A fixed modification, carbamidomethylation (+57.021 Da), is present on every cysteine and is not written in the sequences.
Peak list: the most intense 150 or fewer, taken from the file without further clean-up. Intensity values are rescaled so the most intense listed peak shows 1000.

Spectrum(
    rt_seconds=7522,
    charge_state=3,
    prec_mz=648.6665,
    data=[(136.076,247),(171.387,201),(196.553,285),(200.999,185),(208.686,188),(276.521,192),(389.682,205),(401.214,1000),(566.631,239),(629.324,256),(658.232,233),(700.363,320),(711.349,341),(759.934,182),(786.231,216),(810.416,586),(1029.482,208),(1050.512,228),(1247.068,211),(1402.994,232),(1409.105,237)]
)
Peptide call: HFLSPEVLASYAIDPER
Estimated probability: 0.90
Monoisotopic mass: 1942.9789 Da
Mass error: -0.6 ppm
Matched intensity: 46%
Bond coverage: 5 of 16
Source protein: Neutral cholesterol ester hydrolase 1 (nceh1a, A0A671WPV2)
Species: Sparus aurata
Observed mass: 1942.978 Da
Matched peaks: 401.214 -> y3+ +PER, 629.324 -> y5+ +ID, 700.363 -> y6+ +A, 711.349 -> b6+, 810.416 -> b7+ +V, 136.076 -> Y immonium

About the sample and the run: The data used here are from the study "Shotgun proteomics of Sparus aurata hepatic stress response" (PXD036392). The specimen is from Sparus aurata. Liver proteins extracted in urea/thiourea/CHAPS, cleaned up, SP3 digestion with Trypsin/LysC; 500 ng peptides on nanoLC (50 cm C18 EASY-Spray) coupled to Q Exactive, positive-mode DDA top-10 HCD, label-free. Sample conditions: material: liver; trial: overcrowding; time: 54 days. The peptides result from digestion with trypsin. Acquisition was done on Q Exactive.